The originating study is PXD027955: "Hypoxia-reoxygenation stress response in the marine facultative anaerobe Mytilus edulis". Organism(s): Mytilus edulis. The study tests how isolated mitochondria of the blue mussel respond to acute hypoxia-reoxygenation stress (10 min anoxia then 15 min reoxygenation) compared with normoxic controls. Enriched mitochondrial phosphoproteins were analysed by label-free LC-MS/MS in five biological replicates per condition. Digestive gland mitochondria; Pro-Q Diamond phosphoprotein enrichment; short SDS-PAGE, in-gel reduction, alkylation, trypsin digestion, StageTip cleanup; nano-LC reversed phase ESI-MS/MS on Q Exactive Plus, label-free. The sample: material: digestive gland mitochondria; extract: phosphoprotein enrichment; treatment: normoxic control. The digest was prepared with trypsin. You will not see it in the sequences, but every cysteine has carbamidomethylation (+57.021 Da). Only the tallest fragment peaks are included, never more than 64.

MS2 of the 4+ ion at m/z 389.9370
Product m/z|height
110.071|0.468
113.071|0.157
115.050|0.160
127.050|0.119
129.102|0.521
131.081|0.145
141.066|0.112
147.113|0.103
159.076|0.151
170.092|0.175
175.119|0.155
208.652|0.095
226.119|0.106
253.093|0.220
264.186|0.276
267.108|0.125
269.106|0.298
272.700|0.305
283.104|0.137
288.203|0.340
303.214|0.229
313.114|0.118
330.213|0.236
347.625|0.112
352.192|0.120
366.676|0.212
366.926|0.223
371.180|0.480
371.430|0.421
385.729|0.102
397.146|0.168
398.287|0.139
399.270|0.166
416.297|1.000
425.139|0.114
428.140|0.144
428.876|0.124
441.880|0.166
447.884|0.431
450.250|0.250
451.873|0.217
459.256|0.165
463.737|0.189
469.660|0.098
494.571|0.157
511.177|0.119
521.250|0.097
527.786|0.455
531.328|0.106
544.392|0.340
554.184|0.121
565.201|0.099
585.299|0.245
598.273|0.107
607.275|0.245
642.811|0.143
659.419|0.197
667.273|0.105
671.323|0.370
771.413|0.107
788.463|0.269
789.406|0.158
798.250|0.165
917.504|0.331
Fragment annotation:
y1+ 147.113
y2+ 303.214
y3+ 416.297
y3++ 208.652
y4+ 544.392
y4++ 272.700
y5+ 659.419
y5++ 330.213
y6+ 788.463
y7+ 917.504
y7++ 459.256
y8++ 527.786
y8+++ 352.192
y9++ 585.299
y10++ 642.811
y10+++ 428.876
y11++ 671.323
y11+++ 447.884
b2+ 115.050
y1-H2O+ 129.102
y3-H2O+ 398.287
y3-NH3+ 399.270
y4-NH3++ 264.186
y6-H2O++ 385.729
y7-H2O++ 450.250
int(GT-CO) 131.081
int(GT-H2O) 141.066
int(GT) 159.076
int(DH) 253.093
int(HE) 267.108
int(GDDH) 425.139
int(DHEE) 511.177
immonium H 110.071
Hits:
- GGTGDDHEEDKLRK, 99%
Formula: C62H101N21O26
Mass error: -2.4 ppm
Cleavages seen: 12 of 13
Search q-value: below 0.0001
Protein: Guanine nucleotide-binding protein G(s) subunit alpha (MEDL_2526, A0A8S3PWI3)
Taxon: Mytilus edulis
Neutral mass: 1555.719 Da
Residues whose order the peaks leave open: none